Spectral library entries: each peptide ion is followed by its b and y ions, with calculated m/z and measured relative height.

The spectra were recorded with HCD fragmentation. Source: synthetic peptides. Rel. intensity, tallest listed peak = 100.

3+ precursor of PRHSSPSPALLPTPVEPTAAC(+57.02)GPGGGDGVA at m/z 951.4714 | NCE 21
"189.123","3" y2
"283.146","1" b5++
"361.172","1" y4
"375.188","1" b7++
"418.193","2" y5
"423.714","1" b8++
"459.233","12" b9++
"475.215","2" y6
"515.775","60" b10++
"565.284","1" b5
"572.317","100" b11++
"620.844","4" b12++
"629.289","5" y8
"671.367","29" b13++
"686.310","6" y9
"749.369","3" b7
"769.428","8" b15++
"833.949","22" b16++
"846.341","4" y10
"932.999","2" b18++
"968.518","5" b19++
"1004.037","34" b20++
"1030.543","6" b10
"1084.052","7" b21++
"1112.563","8" b22++
"1143.627","6" b11
"1186.516","8" y14
"1189.600","3" b24++
"1218.110","4" b25++
"1246.621","4" b26++
"1304.135","3" b27++
"1315.558","3" y15
"1332.645","13" b28++
"1341.727","1" b13
"1511.679","6" y17
"1666.891","1" b16
"1709.780","15" y19
"1822.864","3" y20

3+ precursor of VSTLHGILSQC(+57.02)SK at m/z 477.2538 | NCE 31
"147.113","9" y1
"187.108","12" b2
"234.145","7" y2
"269.653","1" b5++
"298.164","2" b6++
"305.137","1" y5++
"361.679","2" y6++
"394.175","12" y3
"515.261","55" y9++
"571.803","9" y10++
"595.320","5" b6
"609.266","22" y5
"622.327","24" y11++
"642.324","2" b12++
"665.843","100" y12++
"708.404","6" b7
"722.350","20" y6
"821.488","1" b8
"835.434","5" y7
"892.456","28" y8
"1029.515","7" y9

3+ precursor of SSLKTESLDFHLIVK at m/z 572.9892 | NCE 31
"147.113","71" y1
"175.071","24" b2
"246.181","43" y2
"288.155","3" b3
"305.208","32" y5++
"359.265","21" y3
"367.190","4" b7++
"378.742","100" y6++
"416.250","7" b4
"436.255","22" y7++
"472.349","41" y4
"481.245","5" b9++
"492.797","10" y8++
"517.298","10" b5
"536.313","19" y9++
"600.835","10" y10++
"609.408","42" y5
"623.309","86" b11++
"646.341","17" b6
"651.359","46" y11++
"679.851","85" b12++
"715.406","52" y12++
"733.373","38" b7
"736.393","48" b13++
"756.477","31" y6
"771.948","22" y13++
"785.927","20" b14++
"815.464","5" y14++
"846.457","6" b8
"871.504","52" y7
"961.484","38" b9
"984.588","7" y8
"1071.620","13" y9
"1108.552","14" b10
"1200.662","4" y10
"1301.710","7" y11

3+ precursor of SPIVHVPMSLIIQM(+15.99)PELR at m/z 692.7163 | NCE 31
"175.119","13" y1
"257.653","7" y4++
"288.203","22" y2
"298.176","7" b3
"365.716","3" b7++
"395.200","10" y6++
"397.245","4" b4
"417.246","7" y3
"431.236","3" b8++
"451.742","9" y7++
"474.752","4" b9++
"508.284","7" y8++
"514.298","97" y4
"531.294","25" b10++
"534.303","24" b5
"587.836","9" b11++
"633.372","100" b6
"661.334","58" y5
"789.392","87" y6
"861.465","7" b8
"902.476","80" y7
"948.497","27" b9
"1015.560","18" y8
"1061.581","63" b10
"1128.645","3" y9
"1174.665","33" b11
"1287.749","3" b12

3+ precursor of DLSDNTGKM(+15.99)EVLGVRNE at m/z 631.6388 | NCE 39
"148.060","36" y1
"229.118","35" b2
"316.150","6" b3
"418.204","14" y3
"431.177","5" b4
"517.273","12" y4
"574.294","100" y5
"595.814","4" y10++
"646.268","4" b6
"687.378","88" y6
"786.447","22" y7
"915.489","21" y8
"1062.525","5" y9

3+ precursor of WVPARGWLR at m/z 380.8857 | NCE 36
"175.119","60" y1
"288.203","7" y2
"344.206","6" y5++
"379.725","24" y6++
"428.251","100" y7++
"474.282","5" y3
"477.785","20" y8++
"531.304","33" y4

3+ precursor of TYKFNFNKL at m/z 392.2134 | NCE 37
"132.102","49" y1
"260.197","100" y2
"261.158","15" y4++
"265.118","10" b2
"374.240","43" y3
"393.213","6" b3
"455.761","7" y7++
"521.308","11" y4
"522.269","25" b8++
"537.293","11" y8++
"540.282","28" b4
"635.351","15" y5
"654.325","8" b5
"782.420","16" y6
"910.515","6" y7

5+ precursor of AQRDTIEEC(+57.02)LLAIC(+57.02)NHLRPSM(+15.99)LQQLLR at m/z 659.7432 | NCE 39
"175.119","59" y1
"200.103","13" b2
"236.119","2" b4++
"286.643","8" b5++
"288.203","10" y2
"356.204","16" b3
"401.287","7" y3
"407.706","6" b7++
"471.231","29" b4
"472.228","12" b8++
"503.289","4" y12+++
"529.346","15" y4
"572.279","100" b5
"594.647","11" y14+++
"629.358","19" y10++
"632.342","19" y15+++
"656.021","13" y16+++
"665.327","4" b11++
"685.363","72" b6
"685.900","18" y11++
"693.715","8" y17+++
"754.430","13" y12++
"770.488","8" y6
"793.395","3" b20+++
"811.451","22" y13++
"814.405","54" b7
"891.467","40" y14++
"908.477","7" y22+++
"943.448","37" b8
"948.009","18" y15++
"983.527","25" y16++
"1040.069","12" y17++
"1101.609","6" y9
"1103.479","10" b9

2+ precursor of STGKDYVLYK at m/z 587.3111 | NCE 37
"147.113","95" y1
"189.087","23" b2
"246.108","1" b3
"310.176","100" y2
"326.650","1" b6++
"343.200","1" y5++
"374.203","6" b4
"400.713","1" y6++
"423.260","34" y3
"464.761","7" y7++
"489.230","19" b5
"493.271","12" y8++
"522.329","9" y4
"543.795","9" y9++
"652.294","20" b6
"685.392","12" y5
"751.362","23" b7
"800.419","25" y6
"864.446","9" b8
"928.514","4" y7
"985.535","15" y8
"1027.510","1" b9
"1086.583","1" y9

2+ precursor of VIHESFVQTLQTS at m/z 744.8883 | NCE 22
"106.050","5" y1
"207.098","75" y2
"213.160","4" b2
"335.156","78" y3
"350.219","9" b3
"448.240","12" y4
"470.748","9" b8++
"479.261","9" b4
"521.272","42" b9++
"549.288","17" y5
"566.293","5" b5
"577.814","34" b10++
"641.843","48" b11++
"677.346","20" y6
"692.367","100" b12++
"695.354","9" y12++
"713.362","22" b6
"776.415","4" y7
"812.430","46" b7
"940.489","45" b8
"1041.536","43" b9
"1154.620","43" b10
"1282.679","39" b11

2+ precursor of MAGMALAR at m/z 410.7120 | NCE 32
"175.119","25" y1
"203.085","18" b2
"246.156","6" y2
"260.106","34" b3
"281.163","1" y5++
"345.192","3" y7++
"359.240","10" y3
"430.277","31" y4
"561.318","10" y5
"618.339","100" y6
"689.376","74" y7

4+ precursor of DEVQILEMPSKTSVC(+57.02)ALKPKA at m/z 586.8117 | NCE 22
"218.150","1" y2
"245.077","13" b2
"344.145","5" b3
"462.931","2" y13+++
"472.204","3" b4
"506.611","2" y14+++
"549.625","3" y15+++
"585.288","2" b5
"587.320","100" y16+++
"625.014","12" y17+++
"667.701","17" y18+++
"677.348","1" b18+++
"693.892","3" y13++
"700.723","14" y19+++
"743.738","1" y20+++
"759.413","3" y14++
"787.449","1" y7
"823.934","1" y15++
"880.476","2" y16++
"937.018","1" y17++